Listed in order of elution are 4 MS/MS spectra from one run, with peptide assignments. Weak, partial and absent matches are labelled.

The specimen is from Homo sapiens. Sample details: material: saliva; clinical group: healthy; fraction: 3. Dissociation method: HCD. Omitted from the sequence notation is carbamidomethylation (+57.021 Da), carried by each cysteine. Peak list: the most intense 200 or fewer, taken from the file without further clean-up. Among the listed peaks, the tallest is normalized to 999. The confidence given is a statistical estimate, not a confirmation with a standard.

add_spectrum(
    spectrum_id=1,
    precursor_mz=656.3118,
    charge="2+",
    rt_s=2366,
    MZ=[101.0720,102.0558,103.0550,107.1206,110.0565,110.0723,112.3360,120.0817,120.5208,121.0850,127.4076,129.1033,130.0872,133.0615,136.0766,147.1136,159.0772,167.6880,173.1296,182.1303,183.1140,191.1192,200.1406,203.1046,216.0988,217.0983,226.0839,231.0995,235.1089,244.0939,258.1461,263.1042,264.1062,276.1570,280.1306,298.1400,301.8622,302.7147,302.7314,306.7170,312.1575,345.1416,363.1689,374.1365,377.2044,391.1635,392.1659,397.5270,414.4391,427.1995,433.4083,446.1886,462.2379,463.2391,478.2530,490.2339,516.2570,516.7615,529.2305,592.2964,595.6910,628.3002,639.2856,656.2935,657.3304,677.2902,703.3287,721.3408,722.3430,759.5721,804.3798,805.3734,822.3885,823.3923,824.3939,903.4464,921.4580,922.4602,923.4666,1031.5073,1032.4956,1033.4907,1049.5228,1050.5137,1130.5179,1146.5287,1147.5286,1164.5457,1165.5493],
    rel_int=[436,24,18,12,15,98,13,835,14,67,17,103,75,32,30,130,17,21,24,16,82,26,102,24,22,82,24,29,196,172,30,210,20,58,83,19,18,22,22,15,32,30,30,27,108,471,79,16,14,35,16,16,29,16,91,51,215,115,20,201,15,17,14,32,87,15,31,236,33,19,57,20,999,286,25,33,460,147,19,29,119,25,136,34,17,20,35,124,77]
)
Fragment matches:
- 101.07: imm(Q)
- 102.06: imm(E)
- 120.08: imm(F)
- 121.09: imm(F) isotope
- 129.10: y_1-H2O
- 130.09: y_1-NH3
- 147.11: y_1
- 203.10: int. TT
- 216.10: int. NT
- 231.10: int. TE
- 235.11: a_2
- 244.09: int. DQ
- 258.15: y_2-H2O
- 263.10: b_2
- 264.11: b_2 isotope
- 276.16: y_2
- 345.14: int. TEN
- 363.17: a_3
- 374.14: b_3-NH3
- 377.20: y_3
- 391.16: b_3
- 392.17: b_3 isotope
- 446.19: int. TENT
- 462.24: a_4
- 463.24: a_4 isotope
- 478.25: y_4
- 490.23: b_4
- 516.26: y_9-H2O++
- 516.76: y_9-H2O++ isotope
- 592.30: y_5
- 703.33: y_6-H2O
- 721.34: y_6
- 722.34: y_6 isotope
- 804.38: y_7-H2O
- 822.39: y_7
- 823.39: y_7 isotope
- 824.39: y_7 2nd isotope
- 903.45: y_8-H2O
- 921.46: y_8
- 922.46: y_8 isotope
- 923.47: y_8 2nd isotope
- 1031.51: y_9-H2O
- 1032.50: y_9-NH3
- 1033.49: y_9-NH3 isotope
- 1049.52: y_9
- 1146.53: y_10-H2O
- 1147.53: y_10-NH3
- 1164.55: y_10
- 1165.55: y_10 isotope
Top hit: FDQVTENTTEK
Posterior probability: 99%

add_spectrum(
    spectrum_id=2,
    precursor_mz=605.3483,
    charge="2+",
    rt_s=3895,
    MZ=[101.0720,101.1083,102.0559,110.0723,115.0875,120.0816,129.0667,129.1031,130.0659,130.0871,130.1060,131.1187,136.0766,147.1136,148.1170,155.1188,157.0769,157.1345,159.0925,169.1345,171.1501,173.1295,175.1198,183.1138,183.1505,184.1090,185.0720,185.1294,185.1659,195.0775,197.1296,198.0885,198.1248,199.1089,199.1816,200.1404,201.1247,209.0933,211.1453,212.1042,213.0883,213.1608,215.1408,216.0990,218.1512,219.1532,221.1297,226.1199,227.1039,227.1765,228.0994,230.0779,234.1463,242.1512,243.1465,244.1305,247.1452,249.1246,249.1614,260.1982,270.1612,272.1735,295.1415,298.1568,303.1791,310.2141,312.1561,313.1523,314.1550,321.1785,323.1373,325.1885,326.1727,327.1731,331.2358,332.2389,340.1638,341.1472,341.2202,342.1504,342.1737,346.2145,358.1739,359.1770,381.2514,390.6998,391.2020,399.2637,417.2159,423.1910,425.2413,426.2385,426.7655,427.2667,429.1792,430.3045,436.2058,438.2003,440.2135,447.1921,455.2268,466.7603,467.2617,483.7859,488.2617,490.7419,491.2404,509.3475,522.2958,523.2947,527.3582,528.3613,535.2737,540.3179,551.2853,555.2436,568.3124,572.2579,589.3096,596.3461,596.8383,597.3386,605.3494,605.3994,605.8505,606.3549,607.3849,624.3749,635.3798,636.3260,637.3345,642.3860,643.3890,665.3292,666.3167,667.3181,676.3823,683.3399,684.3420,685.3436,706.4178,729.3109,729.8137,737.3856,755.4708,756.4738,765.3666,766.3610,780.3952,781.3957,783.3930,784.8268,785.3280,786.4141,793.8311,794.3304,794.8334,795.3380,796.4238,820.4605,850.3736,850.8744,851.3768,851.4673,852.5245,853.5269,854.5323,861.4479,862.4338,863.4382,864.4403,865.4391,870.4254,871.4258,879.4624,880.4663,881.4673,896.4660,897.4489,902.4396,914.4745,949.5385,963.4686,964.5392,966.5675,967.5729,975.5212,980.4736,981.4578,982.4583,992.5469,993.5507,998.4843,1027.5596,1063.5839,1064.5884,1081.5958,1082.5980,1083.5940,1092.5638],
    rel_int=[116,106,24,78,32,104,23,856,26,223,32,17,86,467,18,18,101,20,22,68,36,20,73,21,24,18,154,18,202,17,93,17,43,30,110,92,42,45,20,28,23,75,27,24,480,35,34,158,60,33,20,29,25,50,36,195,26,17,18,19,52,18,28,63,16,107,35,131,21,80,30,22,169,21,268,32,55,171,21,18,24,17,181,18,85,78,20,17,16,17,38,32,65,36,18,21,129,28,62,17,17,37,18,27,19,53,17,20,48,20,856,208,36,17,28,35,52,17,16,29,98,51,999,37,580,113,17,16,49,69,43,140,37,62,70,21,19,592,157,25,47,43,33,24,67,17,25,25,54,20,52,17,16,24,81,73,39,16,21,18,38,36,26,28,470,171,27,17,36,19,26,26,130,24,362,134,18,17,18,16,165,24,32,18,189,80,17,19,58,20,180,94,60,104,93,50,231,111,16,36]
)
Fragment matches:
- 101.11: a_1
- 129.10: y_1-H2O
- 130.09: y_1-NH3
- 130.11: y_1-H2O isotope
- 147.11: y_1
- 148.12: y_1 isotope
- 157.13: int. LA-CO
- 169.13: int. PV-CO
- 183.15: int. PL-CO
- 184.11: int. NP-CO
- 185.13: int. LA
- 185.17: int. VL-CO
- 197.13: int. PV
- 200.14: y_2-H2O
- 201.12: y_2-NH3
- 211.15: int. PL
- 212.10: int. NP
- 213.09: int. DP
- 213.16: int. VL
- 218.15: y_2
- 219.15: y_2 isotope
- 226.12: b_2-H2O
- 227.10: b_2-NH3
- 230.08: int. DN
- 244.13: b_2
- 310.21: int. PVL
- 312.16: int. DPV
- 325.19: int. NPL
- 326.17: int. PLD
- 327.17: int. PLD isotope
- 331.24: y_3
- 332.24: y_3 isotope
- 340.16: b_3-H2O
- 341.15: b_3-NH3
- 342.15: b_3-NH3 isotope
- 342.17: b_6++
- 358.17: b_3
- 359.18: b_3 isotope
- 381.25: int. PVLA
- 390.70: b_7++
- 391.20: b_7++ isotope
- 425.24: int. LDPV
- 426.77: y_8++
- 427.27: y_8++ isotope
- 430.30: y_4
- 438.20: b_4-NH3
- 440.21: int. DNPL
- 455.23: b_4
- 483.79: y_9++
- 488.26: b_9-NH3++
- 522.30: int. PLDPV
- 523.29: int. PLDPV isotope
- 527.36: y_5
- 528.36: y_5 isotope
- 540.32: a_5
- 551.29: b_5-NH3
- 568.31: b_5
- 596.35: parent-H2O++
- 596.84: parent-NH3++
- 597.34: parent-NH3++ isotope
- 605.35: parent++
- 605.85: parent++ isotope
- 606.35: parent++ 2nd isotope
- 624.37: y_6-H2O
- 635.38: int. PLDPVL
- 642.39: y_6
- 643.39: y_6 isotope
- 665.33: b_6-H2O
- 666.32: b_6-NH3
- 667.32: b_6-NH3 isotope
- 683.34: b_6
- 684.34: b_6 isotope
- 685.34: b_6 2nd isotope
- 755.47: y_7
- 756.47: y_7 isotope
- 780.40: b_7
- 781.40: b_7 isotope
- 851.47: a_8
- 852.52: y_8
- 853.53: y_8 isotope
- 854.53: y_8 2nd isotope
- 861.45: b_8-H2O
- 862.43: b_8-NH3
- 863.44: b_8-NH3 isotope
- 879.46: b_8
- 880.47: b_8 isotope
- 881.47: b_8 2nd isotope
- 949.54: y_9-NH3
- 966.57: y_9
- 967.57: y_9 isotope
- 975.52: b_9-NH3
- 992.55: b_9
- 993.55: b_9 isotope
- 1063.58: b_10
- 1064.59: b_10 isotope
- 1081.60: y_10
- 1082.60: y_10 isotope
- 1083.59: y_10 2nd isotope
Top hit: KDNPLDPVLAK
Posterior probability: 99%

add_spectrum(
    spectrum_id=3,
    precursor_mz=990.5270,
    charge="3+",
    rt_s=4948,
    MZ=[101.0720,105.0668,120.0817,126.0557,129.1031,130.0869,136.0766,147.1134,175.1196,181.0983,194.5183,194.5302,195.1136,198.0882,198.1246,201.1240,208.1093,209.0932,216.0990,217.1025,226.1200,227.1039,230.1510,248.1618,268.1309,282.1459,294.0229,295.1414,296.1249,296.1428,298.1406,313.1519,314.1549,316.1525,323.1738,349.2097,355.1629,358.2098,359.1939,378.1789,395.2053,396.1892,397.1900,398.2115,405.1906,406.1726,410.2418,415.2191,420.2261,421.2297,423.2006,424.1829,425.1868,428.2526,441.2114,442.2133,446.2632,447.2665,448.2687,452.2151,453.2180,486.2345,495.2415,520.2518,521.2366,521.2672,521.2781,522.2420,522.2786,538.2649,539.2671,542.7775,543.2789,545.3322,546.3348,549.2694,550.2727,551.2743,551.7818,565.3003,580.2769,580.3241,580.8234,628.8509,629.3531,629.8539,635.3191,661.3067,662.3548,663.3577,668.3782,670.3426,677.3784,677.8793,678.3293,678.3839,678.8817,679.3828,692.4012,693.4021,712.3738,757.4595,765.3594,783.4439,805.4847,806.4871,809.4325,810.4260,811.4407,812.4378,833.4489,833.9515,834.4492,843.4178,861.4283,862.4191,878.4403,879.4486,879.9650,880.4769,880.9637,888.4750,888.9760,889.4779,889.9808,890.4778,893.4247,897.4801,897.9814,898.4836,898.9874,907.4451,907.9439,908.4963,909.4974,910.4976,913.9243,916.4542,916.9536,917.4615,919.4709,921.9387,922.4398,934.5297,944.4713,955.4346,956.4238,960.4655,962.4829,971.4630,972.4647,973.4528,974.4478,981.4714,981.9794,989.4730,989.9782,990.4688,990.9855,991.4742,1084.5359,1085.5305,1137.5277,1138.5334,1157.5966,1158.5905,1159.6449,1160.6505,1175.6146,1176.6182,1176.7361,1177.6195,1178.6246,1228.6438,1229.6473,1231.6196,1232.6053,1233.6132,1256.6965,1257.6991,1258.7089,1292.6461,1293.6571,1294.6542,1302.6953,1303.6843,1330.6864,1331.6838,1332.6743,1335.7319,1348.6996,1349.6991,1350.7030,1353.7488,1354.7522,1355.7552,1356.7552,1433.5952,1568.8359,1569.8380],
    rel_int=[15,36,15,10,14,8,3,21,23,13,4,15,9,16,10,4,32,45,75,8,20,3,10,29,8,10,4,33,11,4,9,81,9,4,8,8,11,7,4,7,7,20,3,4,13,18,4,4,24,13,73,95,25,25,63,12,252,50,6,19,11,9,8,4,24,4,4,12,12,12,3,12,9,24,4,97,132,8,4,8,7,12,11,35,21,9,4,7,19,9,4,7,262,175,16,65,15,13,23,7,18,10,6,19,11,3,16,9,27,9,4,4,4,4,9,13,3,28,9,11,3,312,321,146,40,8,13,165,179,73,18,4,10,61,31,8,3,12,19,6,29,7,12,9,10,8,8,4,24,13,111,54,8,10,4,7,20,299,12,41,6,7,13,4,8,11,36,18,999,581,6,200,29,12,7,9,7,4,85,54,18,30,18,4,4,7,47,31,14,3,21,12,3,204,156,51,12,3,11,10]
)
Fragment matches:
- 101.07: imm(Q)
- 120.08: imm(F)
- 129.10: y_1-H2O
- 130.09: y_1-NH3
- 147.11: y_1
- 195.11: b_2
- 230.15: y_2-H2O
- 248.16: y_2
- 295.14: int. QPS-H2O
- 296.14: int. QPS-H2O isotope
- 313.15: int. QPS
- 314.15: int. QPS isotope
- 323.17: b_3
- 349.21: y_3
- 355.16: int. PQE
- 420.23: int. QPPP
- 421.23: int. QPPP isotope
- 428.25: y_4-H2O
- 441.21: int. QPSQ
- 442.21: int. QPSQ isotope
- 446.26: y_4
- 447.27: y_4 isotope
- 448.27: y_4 2nd isotope
- 452.22: int. PPQE
- 453.22: int. PPQE isotope
- 545.33: y_5
- 546.33: y_5 isotope
- 549.27: int. PPPQE
- 565.30: int. PPQEI
- 580.32: y_10++
- 580.82: y_10++ isotope
- 628.85: y_11++
- 629.35: y_11++ isotope
- 629.85: y_11++ 2nd isotope
- 662.35: int. PPPQEI
- 663.36: int. PPPQEI isotope
- 668.38: y_12-H2O++
- 677.38: y_12++
- 677.88: y_12++ isotope
- 678.38: y_12++ 2nd isotope
- 678.88: y_12++ 3rd isotope
- 692.40: y_6
- 693.40: y_6 isotope
- 712.37: int. PPQEIF
- 805.48: y_7
- 806.49: y_7 isotope
- 833.45: y_15++
- 833.95: y_15++ isotope
- 834.45: y_15++ 2nd isotope
- 888.48: y_16-H2O++
- 888.98: y_16-H2O++ isotope
- 889.48: y_16-H2O++ 2nd isotope
- 889.98: y_16-H2O++ 3rd isotope
- 897.48: y_16++
- 897.98: y_16++ isotope
- 898.48: y_16++ 2nd isotope
- 898.99: y_16++ 3rd isotope
- 934.53: y_8
- 1159.64: y_10
- 1160.65: y_10 isotope
- 1256.70: y_11
- 1257.70: y_11 isotope
- 1258.71: y_11 2nd isotope
- 1335.73: y_12-H2O
- 1353.75: y_12
- 1354.75: y_12 isotope
- 1355.76: y_12 2nd isotope
- 1356.76: y_12 3rd isotope
- 1568.84: y_14
- 1569.84: y_14 isotope
Top hit: PPQLQQQ(+0.98)QVKQPSQPPPQEIFVPTTK
Posterior probability: 15%
Alternatives: PPQLQQ(+0.98)QQVKQPSQPPPQEIFVPTTK, 15%; PPQLQQQQ(+0.98)VKQPSQPPPQEIFVPTTK, 15%; PPQLQ(+0.98)QQQVKQPSQPPPQEIFVPTTK, 15%

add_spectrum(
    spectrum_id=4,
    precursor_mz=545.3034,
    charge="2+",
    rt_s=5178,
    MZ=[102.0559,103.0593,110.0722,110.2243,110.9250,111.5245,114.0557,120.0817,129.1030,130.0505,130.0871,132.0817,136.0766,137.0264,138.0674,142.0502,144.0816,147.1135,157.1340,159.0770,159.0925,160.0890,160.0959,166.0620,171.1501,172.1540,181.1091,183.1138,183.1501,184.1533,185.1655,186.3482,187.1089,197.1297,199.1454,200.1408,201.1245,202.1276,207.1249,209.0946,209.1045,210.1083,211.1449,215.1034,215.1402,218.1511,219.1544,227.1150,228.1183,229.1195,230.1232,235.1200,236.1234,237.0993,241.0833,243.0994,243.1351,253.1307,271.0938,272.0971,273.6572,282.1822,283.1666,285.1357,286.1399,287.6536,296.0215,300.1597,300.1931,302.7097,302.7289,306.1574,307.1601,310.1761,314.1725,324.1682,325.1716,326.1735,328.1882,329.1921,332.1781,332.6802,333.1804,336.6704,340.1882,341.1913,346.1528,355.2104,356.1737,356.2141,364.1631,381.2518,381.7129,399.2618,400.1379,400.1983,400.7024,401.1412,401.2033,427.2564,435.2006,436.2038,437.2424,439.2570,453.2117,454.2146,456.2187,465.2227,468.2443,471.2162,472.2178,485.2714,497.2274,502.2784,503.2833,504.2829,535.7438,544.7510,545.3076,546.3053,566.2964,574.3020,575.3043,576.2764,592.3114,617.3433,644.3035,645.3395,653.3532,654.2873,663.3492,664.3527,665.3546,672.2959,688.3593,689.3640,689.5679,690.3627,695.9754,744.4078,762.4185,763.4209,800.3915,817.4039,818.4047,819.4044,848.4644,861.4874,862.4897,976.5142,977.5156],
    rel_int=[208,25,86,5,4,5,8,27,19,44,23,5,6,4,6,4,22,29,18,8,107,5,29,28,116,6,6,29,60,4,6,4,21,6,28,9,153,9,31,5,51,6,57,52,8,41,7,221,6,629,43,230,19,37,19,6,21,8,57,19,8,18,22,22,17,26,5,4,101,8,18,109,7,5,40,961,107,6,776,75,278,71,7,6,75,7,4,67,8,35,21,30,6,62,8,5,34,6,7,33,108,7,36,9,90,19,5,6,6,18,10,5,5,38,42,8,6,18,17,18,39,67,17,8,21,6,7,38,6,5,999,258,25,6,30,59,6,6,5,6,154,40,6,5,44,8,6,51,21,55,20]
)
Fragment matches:
- 102.06: imm(E)
- 103.06: imm(E) isotope
- 110.07: imm(H)
- 171.15: int. VV-CO
- 172.15: int. VV-CO isotope
- 183.15: int. PI-CO
- 184.15: int. PI-CO isotope
- 187.11: int. DV-CO
- 197.13: int. VP
- 199.15: int. VV
- 201.12: a_2
- 202.13: a_2 isotope
- 207.12: int. PH-CO
- 209.10: y_2-H2O
- 210.11: y_2-H2O isotope
- 211.14: int. PI
- 215.10: int. DV
- 215.14: int. IE-CO
- 227.12: y_2
- 228.12: y_2 isotope
- 229.12: b_2
- 230.12: b_2 isotope
- 235.12: int. PH
- 236.12: int. PH isotope
- 243.14: int. IE
- 300.19: a_3
- 306.16: y_3-H2O
- 307.16: y_3-H2O isotope
- 310.18: b_3-H2O
- 314.17: int. DVV
- 324.17: y_3
- 325.17: y_3 isotope
- 326.17: y_3 2nd isotope
- 328.19: b_3
- 329.19: b_3 isotope
- 332.18: y_6++
- 332.68: y_6++ isotope
- 333.18: y_6++ 2nd isotope
- 340.19: int. PIE
- 341.19: int. PIE isotope
- 346.15: int. EPH-H2O
- 364.16: int. EPH
- 381.71: y_7++
- 399.26: a_4
- 427.26: b_4
- 435.20: y_4-H2O
- 436.20: y_4-H2O isotope
- 437.24: int. PIEP
- 439.26: int. VPIE
- 453.21: y_4
- 454.21: y_4 isotope
- 566.30: y_5
- 574.30: int. PIEPH
- 575.30: int. PIEPH isotope
- 645.34: y_6-H2O
- 663.35: y_6
- 664.35: y_6 isotope
- 665.35: y_6 2nd isotope
- 744.41: y_7-H2O
- 762.42: y_7
- 763.42: y_7 isotope
- 861.49: y_8
- 862.49: y_8 isotope
- 976.51: y_9
- 977.52: y_9 isotope
Top hit: IDVVPIEPHA
Posterior probability: 99%